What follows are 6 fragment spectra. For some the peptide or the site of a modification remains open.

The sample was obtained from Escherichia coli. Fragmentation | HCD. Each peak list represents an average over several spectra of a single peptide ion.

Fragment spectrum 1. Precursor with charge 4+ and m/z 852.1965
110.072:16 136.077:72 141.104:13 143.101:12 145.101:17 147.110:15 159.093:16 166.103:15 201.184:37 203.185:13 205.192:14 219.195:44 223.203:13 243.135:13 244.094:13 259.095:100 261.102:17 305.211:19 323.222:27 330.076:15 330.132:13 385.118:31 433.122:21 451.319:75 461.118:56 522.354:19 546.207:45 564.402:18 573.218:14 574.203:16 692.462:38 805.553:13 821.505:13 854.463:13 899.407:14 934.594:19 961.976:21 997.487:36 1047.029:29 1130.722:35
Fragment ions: 451.319 = y1 | 564.402 = y2 | 961.976 = b14^2+ | 997.487 = b15^2+ | 1047.029 = b16^2+ | 136.077 = immonium Y | 305.211 = intact tag
Candidate peptides: {"[+304.2054]-PAC[+57.0215]ELRPATQYDTDAVYALIC[+57.0215]ELK[+304.2054]": "tentative"}

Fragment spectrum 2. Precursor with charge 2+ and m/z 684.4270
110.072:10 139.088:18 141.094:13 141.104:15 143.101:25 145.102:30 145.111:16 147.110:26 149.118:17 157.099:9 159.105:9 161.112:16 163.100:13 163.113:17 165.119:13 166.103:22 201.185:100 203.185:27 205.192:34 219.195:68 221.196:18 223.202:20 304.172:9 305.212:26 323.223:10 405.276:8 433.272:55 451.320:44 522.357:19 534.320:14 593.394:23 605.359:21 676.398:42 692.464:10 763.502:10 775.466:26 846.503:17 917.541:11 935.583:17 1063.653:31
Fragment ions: 451.320 = y1 | 522.357 = y2 | 593.394 = y3 | 692.464 = y4 | 763.502 = y5 | 935.583 = y7 | 433.272 = b1 | 534.320 = b2 | 605.359 = b3 | 676.398 = b4 | 775.466 = b5 | 846.503 = b6 | 917.541 = b7 | 405.276 = a1 | 305.212 = intact tag
Candidate peptides: {"[+304.2054]-QTAAVAAK[+304.2054]": "confident"}
Theoretical neutral mass: 1366.8394 Da; Residues the ladder does not order: none

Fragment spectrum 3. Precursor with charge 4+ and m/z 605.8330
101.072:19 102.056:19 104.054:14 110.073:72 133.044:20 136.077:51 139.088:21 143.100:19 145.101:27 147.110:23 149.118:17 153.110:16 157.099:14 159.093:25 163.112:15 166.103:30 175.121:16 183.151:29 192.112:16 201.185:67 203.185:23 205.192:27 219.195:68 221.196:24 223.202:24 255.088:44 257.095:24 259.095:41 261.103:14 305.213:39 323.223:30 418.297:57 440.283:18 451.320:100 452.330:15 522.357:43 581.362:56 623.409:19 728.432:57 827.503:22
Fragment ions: 451.320 = y1 | 522.357 = y2 | 623.409 = y3 | 418.297 = b1 | 581.362 = b2 | 728.432 = b3 | 827.503 = b4 | 101.072 = immonium Q | 133.044 = immonium C(cam) | 136.077 = immonium Y | 305.213 = intact tag | 452.330 = y1 M+1
Candidate peptides: {"[+304.2054]-IYFVAC[+57.0215]GSPLN[+0.9840]AAQTAK[+304.2054]": "fairly confident"}
Theoretical neutral mass: 2419.3031 Da; Residues the ladder does not order: A5-Q14

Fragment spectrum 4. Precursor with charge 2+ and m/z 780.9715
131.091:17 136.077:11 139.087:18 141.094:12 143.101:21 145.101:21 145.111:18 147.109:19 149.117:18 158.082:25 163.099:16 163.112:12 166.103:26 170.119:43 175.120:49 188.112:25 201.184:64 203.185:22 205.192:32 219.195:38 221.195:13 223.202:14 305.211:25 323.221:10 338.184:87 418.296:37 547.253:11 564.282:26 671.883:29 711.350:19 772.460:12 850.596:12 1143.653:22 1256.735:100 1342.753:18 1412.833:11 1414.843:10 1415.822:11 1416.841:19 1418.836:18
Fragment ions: 175.120 = y1 | 338.184 = y2 | 564.282 = y4 | 711.350 = y5 | 1143.653 = y6 | 418.296 = b1 | 850.596 = b2 | 547.253 = y4-NH3 | 772.460 = prec-NH3^2+ | 136.077 = immonium Y | 305.211 = intact tag
Candidate peptides: {"[+304.2054]-LK[+304.2054]FPEYR": "confident"}
Theoretical neutral mass: 1559.9285 Da; Residues the ladder does not order: P4-E5

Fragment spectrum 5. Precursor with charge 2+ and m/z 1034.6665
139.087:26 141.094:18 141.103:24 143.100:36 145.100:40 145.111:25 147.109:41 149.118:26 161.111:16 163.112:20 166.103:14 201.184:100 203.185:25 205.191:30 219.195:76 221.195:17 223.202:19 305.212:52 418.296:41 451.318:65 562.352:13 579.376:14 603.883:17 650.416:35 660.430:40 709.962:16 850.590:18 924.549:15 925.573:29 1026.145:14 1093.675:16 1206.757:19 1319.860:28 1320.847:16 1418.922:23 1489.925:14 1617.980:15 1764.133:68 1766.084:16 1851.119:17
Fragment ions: 451.318 = y1 | 579.376 = y2 | 650.416 = y3 | 418.296 = b1 | 850.590 = b2 | 1093.675 = b4 | 1206.757 = b5 | 603.883 = b5^2+ | 1319.860 = b6 | 660.430 = b6^2+ | 1418.922 = b7 | 709.962 = b7^2+ | 1489.925 = b8 | 1617.980 = b9 | 562.352 = y2-NH3 | 1026.145 = prec-NH3^2+ | 305.212 = intact tag | 1320.847 = b6 M+1
Candidate peptides: {"[+304.2054]-LK[+304.2054]NELIVAQK[+304.2054]": "confident"}
Theoretical neutral mass: 2067.3184 Da; Residues the ladder does not order: N3-E4

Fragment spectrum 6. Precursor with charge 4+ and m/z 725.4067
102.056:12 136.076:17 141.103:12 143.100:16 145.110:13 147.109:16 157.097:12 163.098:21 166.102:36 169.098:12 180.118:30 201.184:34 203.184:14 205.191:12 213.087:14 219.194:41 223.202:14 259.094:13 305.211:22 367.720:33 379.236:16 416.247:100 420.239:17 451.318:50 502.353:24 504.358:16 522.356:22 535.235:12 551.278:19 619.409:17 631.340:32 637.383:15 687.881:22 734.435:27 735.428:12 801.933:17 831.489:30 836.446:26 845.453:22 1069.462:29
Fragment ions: 451.318 = y1 | 522.356 = y2 | 637.383 = y3 | 734.435 = y4 | 367.720 = y4^2+ | 831.489 = y5 | 416.247 = y5^2+ | 551.278 = b2 | 631.340 = b5^2+ | 687.881 = b6^2+ | 801.933 = b8^2+ | 845.453 = b9^2+ | 836.446 = b9-H2O^2+ | 141.103 = AP-CO internal | 169.098 = AP internal | 213.087 = PD internal | 379.236 = PPLA internal | 136.076 = immonium Y | 305.211 = intact tag | 735.428 = y4 M+1
Candidate peptides: {"[+304.2054]-MDK[+304.2054]YDLLDSPPLAPPDAK[+304.2054]": "confident"}
Theoretical neutral mass: 2897.5977 Da; Residues the ladder does not order: M1-D2, K3-D5, L7-D8, P10-A13